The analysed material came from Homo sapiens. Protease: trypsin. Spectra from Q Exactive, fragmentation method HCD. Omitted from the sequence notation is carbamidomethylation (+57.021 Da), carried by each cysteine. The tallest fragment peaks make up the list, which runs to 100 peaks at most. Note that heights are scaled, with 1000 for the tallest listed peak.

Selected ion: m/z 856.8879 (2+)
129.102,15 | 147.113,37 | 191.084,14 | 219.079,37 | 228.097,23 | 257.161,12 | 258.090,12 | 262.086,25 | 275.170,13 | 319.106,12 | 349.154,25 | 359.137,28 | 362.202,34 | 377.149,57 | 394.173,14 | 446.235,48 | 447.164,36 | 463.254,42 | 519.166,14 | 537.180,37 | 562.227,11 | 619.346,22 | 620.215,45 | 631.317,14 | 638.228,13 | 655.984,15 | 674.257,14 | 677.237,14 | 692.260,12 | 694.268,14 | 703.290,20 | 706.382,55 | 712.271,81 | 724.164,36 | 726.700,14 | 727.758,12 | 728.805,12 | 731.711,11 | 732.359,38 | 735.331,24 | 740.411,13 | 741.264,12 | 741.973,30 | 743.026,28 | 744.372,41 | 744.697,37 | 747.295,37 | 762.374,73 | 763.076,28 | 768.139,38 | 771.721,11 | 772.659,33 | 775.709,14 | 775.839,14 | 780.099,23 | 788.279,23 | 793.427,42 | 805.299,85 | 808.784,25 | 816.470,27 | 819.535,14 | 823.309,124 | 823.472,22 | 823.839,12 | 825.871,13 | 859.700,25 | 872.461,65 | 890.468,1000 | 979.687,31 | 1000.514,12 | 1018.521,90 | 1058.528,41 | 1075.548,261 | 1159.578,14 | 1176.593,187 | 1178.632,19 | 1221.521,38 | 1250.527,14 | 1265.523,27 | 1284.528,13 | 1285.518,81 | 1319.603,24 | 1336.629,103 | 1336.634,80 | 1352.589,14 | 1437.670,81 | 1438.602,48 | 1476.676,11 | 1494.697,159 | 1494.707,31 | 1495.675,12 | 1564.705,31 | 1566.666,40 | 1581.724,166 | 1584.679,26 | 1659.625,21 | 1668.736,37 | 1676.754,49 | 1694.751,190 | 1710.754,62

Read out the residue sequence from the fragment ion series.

Precursor (2+) at m/z 856.8879: neutral mass 1711.761 Da.

y ladder from the C-terminus, baseline water + proton = 19.018:
y1 147.113: +128.095 = K
y2 275.170: +128.057 = Q
y3 362.202: +87.032 = S
y4 463.254: +101.052 = T
y5 619.346: +156.092 = R
y6 706.382: +87.036 = S
y7 793.427: +87.045 = S
y8 890.468: +97.041 = P
y9 1018.521: +128.053 = Q
y10 1075.548: +57.027 = G
y11 1176.593: +101.045 = T
y12 1336.629: +160.036 = C(+57.02)
y13 1437.670: +101.041 = T
y14 1494.697: +57.027 = G
y15 1581.724: +87.027 = S
Last y -> MH+ (whole peptide): 131.04 = M

b series | from N-terminus | start H+ (1.007):
b2 219.079: +218.072 = tentatively A + M(+15.99), or M + S, order unknown
b4 377.149: +158.070 = tentatively A + S, or G + T, order unknown
b5 537.180: +160.031 = C(+57.02)
b6 638.228: +101.048 = T
b8 823.309: +185.081 = tentatively A + N, or G + Q, order unknown
b(n) 1250.527: +427.218 = an unresolved gap
b(n) 1438.602: +188.075 = tentatively G + M, or S + T, order unknown
b(n) 1566.666: +128.064 = Q
Step from the last b ion to MH+ less water: 128.09 = K

Match = MSGTCTGQPSSRTSQK, mass (calc.) = 1711.762 Da.

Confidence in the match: 0.99
Assigned peaks: 129.102 y1-H2O+, 147.113 y1+, 191.084 a2+, 219.079 b2+, 257.161 y2-H2O+, 258.090 b3-H2O+, 262.086 int(TC), 275.170 y2+, 319.106 int(GTC), 349.154 a4+, 359.137 b4-H2O+, 362.202 y3+, 377.149 b4+, 447.164 int(CTGQ), 463.254 y4+, 519.166 b5-H2O+, 537.180 b5+, 619.346 y5+, 620.215 b6-H2O+, 638.228 b6+, 677.237 b7-H2O+, 706.382 y6+, 793.427 y7+, 805.299 b8-H2O+, 823.309 b8+, 872.461 y8-H2O+, 890.468 y8+, 1000.514 y9-H2O+, 1018.521 y9+, 1058.528 y10-NH3+, 1075.548 y10+, 1159.578 y11-NH3+, 1176.593 y11+, 1250.527 b12+, 1319.603 y12-NH3+, 1336.629 y12+, 1437.670 y13+, 1438.602 b14+, 1476.676 y14-H2O+, 1494.697 y14+, 1564.705 y15-NH3+, 1566.666 b15+, 1581.724 y15+